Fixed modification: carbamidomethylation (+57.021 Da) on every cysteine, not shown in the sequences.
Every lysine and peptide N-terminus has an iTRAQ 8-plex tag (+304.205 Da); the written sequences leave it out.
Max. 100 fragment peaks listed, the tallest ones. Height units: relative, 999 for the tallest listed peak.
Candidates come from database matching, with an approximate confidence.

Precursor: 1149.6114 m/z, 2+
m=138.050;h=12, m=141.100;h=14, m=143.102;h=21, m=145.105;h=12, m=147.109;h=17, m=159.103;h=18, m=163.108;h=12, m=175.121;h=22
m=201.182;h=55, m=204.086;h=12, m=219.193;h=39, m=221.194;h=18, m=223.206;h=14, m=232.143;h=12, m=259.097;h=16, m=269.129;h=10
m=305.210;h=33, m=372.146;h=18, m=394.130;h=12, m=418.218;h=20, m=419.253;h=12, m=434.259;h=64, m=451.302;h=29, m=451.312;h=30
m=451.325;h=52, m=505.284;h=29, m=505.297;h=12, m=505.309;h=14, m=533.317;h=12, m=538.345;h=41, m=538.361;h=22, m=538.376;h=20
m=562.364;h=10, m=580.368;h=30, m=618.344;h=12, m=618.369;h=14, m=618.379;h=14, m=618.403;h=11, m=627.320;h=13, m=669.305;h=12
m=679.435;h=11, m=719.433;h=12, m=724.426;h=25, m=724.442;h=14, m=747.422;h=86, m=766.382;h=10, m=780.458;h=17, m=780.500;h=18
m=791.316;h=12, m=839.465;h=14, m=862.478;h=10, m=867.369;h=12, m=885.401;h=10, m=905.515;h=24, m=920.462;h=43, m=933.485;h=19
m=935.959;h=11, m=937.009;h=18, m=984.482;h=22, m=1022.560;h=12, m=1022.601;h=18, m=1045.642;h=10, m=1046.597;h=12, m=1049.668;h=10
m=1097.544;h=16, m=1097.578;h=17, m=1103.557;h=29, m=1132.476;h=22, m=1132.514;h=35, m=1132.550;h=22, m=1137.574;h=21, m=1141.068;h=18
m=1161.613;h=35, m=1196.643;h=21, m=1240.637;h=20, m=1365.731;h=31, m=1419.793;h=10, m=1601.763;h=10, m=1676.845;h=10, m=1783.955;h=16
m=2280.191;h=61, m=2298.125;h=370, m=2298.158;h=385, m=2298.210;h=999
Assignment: EALEWLDDNQTVEK
Probability: 0.90
Calculated monoisotopic mass: 2297.2001 Da | Explained intensity: 40% | Order not fixed by the main ion series: N9-T11
Peak identities: 2298.210 prec, 747.422 b4, 434.259 b1, 1161.613 b7, 1365.731 y9, 451.312 y1, 580.368 y2, 933.485 b5, 618.379 b3, 719.433 a4, 505.297 b2, 1022.560 y6, 1046.597 b6, 679.435 y3, 1601.763 b11-H2O, 562.364 y2-H2O

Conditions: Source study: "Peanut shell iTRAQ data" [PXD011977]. Sample species: Arachis hypogaea. Experimental condition: run type: fraction series; material: shell; extract: high-pH reversed-phase peptide fraction; itraq channels: mixed treatment conditions. The proteins were cleaved with trypsin. Spectra were acquired on TripleTOF 5600.